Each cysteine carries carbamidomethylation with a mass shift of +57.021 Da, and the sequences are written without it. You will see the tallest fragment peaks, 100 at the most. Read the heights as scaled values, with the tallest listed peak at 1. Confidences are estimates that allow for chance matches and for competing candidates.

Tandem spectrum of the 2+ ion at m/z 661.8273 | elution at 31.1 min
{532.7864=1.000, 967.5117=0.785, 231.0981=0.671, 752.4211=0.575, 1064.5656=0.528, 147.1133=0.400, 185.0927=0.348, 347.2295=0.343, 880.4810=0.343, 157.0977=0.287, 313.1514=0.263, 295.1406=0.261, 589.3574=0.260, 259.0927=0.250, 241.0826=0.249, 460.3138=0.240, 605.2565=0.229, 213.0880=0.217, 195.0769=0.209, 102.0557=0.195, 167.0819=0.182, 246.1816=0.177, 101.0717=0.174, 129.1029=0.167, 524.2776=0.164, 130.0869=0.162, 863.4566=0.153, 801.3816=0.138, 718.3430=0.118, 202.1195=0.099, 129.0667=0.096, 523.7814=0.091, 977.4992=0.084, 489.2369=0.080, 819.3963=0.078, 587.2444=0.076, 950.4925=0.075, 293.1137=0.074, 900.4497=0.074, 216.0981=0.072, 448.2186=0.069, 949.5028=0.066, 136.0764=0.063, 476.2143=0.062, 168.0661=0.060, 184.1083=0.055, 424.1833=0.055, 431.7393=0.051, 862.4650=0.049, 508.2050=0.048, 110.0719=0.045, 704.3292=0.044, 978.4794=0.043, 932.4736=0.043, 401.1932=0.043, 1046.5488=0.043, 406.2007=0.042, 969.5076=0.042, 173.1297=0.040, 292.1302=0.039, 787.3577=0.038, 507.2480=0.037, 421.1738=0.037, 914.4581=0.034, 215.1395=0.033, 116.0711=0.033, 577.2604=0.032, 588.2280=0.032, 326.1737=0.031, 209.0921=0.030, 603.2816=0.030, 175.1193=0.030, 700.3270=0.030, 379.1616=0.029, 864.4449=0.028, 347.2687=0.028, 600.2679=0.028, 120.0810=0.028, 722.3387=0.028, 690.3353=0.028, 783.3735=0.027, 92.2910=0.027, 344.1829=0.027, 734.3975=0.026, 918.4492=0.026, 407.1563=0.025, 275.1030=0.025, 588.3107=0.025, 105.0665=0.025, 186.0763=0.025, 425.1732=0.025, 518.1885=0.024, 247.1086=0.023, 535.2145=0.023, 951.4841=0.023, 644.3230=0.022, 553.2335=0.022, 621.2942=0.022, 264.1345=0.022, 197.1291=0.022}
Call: EEPSQYEITVK (prob. 99%)
Mods: none
Formula: C58H91N13O22
Calculated monoisotopic mass: 1321.6402 Da
Mass error: -0.1 ppm
Share of listed intensity explained: 79%
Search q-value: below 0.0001
Protein match: GCS light chain (FUG_LOCUS506485, A0A2H3H1I5)
Organism: Gibberella zeae
Neutral mass: 1321.640 Da
Explained peaks: y1 (147.11) | y2 (246.18) | y3 (347.23) | y4 (460.31) | y5 (589.36) | y6 (752.42) | y7 (880.48) | y8 (967.51) | y9 (1064.57) | y9^2 (532.79) | b2 (259.09) | y1-18 (129.10) | y1-17 (130.09) | y7-18 (862.47) | y7-17 (863.46) | y7-18^2 (431.74) | y8-18 (949.50) | y8-17 (950.49) | y9-18 (1046.55) | y9-18^2 (523.78) | y9-17^2 (524.28) | b2-18 (241.08) | a1 (102.06) | a2 (231.10) | PS-28 internal (157.10) | PS-18 internal (167.08) | PS internal (185.09) | IT-18 internal (197.13) | IT internal (215.14) | SQ internal (216.10) | QY-28 internal (264.13) | YE-18 internal (275.10) | QY internal (292.13) | YE internal (293.11) | PSQ-18 internal (295.14) | PSQ internal (313.15) | EIT-18 internal (326.17) | EIT internal (344.18) | SQY internal (379.16) | YEI internal (406.20) | QYE internal (421.17) | PSQY internal (476.21) | YEIT internal (507.25) | SQYE internal (508.21) | PSQYE internal (605.26) | PSQYEI internal (718.34) | immonium Q (101.07) | immonium Y (136.08)

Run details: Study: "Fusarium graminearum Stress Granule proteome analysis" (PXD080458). The biological source of the sample is Fusarium graminearum. Sample conditions: extract: stress granule-enriched fraction. Digestion: trypsin. Instrument for these spectra: Q Exactive.